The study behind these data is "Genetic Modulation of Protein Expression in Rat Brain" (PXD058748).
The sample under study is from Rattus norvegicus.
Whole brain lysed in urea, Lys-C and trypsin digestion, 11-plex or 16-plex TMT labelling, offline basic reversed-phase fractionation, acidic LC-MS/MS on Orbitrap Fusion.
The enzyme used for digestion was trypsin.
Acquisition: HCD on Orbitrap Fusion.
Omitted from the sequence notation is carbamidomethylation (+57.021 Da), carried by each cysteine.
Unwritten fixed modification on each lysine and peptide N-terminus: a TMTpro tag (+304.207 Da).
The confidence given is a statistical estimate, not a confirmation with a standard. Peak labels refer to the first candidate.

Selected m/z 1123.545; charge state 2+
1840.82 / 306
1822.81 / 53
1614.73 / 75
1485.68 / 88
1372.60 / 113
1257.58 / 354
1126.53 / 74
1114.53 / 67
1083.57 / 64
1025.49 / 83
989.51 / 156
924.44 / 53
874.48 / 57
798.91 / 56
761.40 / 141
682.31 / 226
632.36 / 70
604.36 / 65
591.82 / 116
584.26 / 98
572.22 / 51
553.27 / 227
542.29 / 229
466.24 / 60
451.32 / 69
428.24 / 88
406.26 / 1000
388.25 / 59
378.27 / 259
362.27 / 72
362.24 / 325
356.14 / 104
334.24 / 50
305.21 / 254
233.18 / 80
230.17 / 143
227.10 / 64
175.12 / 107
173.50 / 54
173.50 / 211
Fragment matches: 406.26: b1+, 1257.58: y11+, 1840.82: y16+, 378.27: a1+, 305.21: tag ion, 553.27: y5+, 682.31: y6+, 989.51: b6+, 761.40: b4+, 1372.60: y12+, 175.12: y1+, 356.14: int. PEE, 584.26: int. PEEID, 1485.68: y13+, 1025.49: y9+, 1614.73: y14+, 1126.53: y10+, 632.36: b3+, 1114.53: p-H2O++, 604.36: a3+, 227.10: int. PE, 466.24: y4+, 874.48: b5+, 1822.81: y16-H2O+, 924.44: y8+
Assignment: TPEEIDMTTLEESSGFR
Assignment confidence: 0.99
Could also be: none found
Modifications: only the fixed ones; Elemental formula: C89[13C]7H153N21[15N]2O36S; Theoretical neutral mass: 2245.0745 Da; Share of listed intensity explained: 71%; From protein: Ras-specific guanine nucleotide-releasing factor 1 (Rasgrf1, P28818); Species: Rattus norvegicus; Neutral mass: 2245.075 Da